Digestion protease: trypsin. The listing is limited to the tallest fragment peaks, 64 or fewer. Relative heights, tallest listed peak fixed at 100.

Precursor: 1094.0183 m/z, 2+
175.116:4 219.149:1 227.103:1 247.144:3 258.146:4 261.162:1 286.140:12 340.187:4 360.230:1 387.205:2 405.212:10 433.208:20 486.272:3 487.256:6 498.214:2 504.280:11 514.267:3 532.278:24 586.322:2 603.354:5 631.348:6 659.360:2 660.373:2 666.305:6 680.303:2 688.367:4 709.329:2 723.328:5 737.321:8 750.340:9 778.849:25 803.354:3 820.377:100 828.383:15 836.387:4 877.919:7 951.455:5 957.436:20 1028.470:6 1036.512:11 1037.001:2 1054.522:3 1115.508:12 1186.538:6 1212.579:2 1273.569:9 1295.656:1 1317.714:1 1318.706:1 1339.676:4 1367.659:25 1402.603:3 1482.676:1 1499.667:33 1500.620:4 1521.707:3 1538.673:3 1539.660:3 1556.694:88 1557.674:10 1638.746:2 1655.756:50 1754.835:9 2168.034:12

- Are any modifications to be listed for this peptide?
  Yes, record deamidation on N1 and carbamidomethylation on C19.

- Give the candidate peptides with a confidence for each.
  N(deam)GLFVVGPESASAHPGPAC(cam)YR - 98%

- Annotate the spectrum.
  175.116  y1
498.214  y3
666.305  y5
723.328  y6
820.377  y7
957.436  y8
1028.470  y9
1115.508  y10
1186.538  y11
1273.569  y12
1402.603  y13
1499.667  y14
750.340  y14²⁺
1556.694  y15
778.849  y15²⁺
1655.756  y16
828.383  y16²⁺
1754.835  y17
877.919  y17²⁺
951.455  y18²⁺
1036.512  y20²⁺
286.140  b3
433.208  b4
532.278  b5
631.348  b6
688.367  b7
1367.659  b14
803.354  y7-NH3
1538.673  y15-H2O
1539.660  y15-NH3
1638.746  y16-NH3
514.267  b5-H2O
1054.522  b11-H2O
1212.579  b13-H2O
258.146  a3
405.212  a4
504.280  a5
603.354  a6
660.373  a7
219.149  internal-FV-CO
227.103  internal-PE
247.144  internal-FV
261.162  internal-LF
360.230  internal-LFV

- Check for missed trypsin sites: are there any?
  No missed cleavages.

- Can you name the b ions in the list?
  b3, b4, b5, b6, b7 and b14.

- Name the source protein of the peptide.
  5-oxoprolinase (SMACR_03136, A0A8S8ZXX1), residues 395 to 415.

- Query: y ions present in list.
  y1, y3, y5, y6, y7, y8, y9, y10, y11, y12, y13, y14, y15, y16, y17, y18 and y20.